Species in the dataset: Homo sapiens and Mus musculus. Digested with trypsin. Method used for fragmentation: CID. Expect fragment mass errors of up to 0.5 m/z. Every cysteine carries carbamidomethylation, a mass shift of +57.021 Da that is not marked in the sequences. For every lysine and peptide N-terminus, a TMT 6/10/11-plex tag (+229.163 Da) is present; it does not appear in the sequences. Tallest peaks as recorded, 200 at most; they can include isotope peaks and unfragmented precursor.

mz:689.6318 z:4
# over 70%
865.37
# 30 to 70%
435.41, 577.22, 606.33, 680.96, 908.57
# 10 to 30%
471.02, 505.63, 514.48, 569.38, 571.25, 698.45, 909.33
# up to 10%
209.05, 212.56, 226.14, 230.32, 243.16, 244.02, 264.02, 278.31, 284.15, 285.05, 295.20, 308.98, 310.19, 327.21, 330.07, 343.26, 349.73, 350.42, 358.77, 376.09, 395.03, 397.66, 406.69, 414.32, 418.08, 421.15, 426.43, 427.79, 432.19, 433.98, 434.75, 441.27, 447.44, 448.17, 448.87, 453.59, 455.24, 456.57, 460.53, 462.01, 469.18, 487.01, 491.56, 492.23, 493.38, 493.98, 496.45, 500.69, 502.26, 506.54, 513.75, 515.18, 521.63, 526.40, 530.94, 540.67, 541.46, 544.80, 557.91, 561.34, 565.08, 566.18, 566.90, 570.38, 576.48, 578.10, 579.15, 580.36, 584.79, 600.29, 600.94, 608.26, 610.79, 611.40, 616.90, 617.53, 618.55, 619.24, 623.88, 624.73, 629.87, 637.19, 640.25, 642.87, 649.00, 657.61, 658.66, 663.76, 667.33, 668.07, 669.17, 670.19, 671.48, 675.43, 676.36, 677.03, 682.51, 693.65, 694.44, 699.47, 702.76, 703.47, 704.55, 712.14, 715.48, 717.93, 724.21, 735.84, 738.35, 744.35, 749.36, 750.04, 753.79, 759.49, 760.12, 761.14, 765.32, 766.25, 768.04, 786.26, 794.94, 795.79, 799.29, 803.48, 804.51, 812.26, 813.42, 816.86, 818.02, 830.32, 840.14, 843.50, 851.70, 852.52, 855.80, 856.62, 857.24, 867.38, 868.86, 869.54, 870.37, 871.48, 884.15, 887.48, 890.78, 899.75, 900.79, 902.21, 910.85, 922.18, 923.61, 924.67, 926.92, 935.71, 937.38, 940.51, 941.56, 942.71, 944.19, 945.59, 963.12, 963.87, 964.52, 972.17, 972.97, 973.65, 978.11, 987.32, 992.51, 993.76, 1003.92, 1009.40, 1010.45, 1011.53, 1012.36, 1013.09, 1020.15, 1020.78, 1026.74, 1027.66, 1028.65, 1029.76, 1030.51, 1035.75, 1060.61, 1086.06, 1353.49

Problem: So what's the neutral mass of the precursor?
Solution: 2754.498 Da, from (m/z − 1.00728) × 4.

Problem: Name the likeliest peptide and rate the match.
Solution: LLLENGASPNLATTAGHTPLHTAAR [99%]

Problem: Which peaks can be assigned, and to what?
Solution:
865.37 → y(17)(2+)
577.22 → y(17)(3+)
908.57 → y(18)(2+)
435.41 → b(6)(2+)
606.33 → y(18)(3+)
569.38 → b(3)
471.02 → b(7)(2+)
698.45 → b(4)
514.48 → b(8)(2+)
667.33 → y(13)(2+)
1027.66 → b(8)
944.19 → y(19)(2+)
676.36 → b(11)(2+)
940.51 → b(7)
1028.65 → b(8) iso1
869.54 → b(6)
530.94 → y(10)(2+)
570.38 → b(3) iso1
941.56 → b(7) iso1
870.37 → b(6) iso1
923.61 → b(7)-17
699.47 → b(4) iso1
616.90 → y(12)(2+)
765.32 → y(7)
759.49 → y(15)(2+)
924.67 → b(7)-17 iso1

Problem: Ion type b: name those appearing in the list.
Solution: b3, b4, b6, b7, b8 and b11.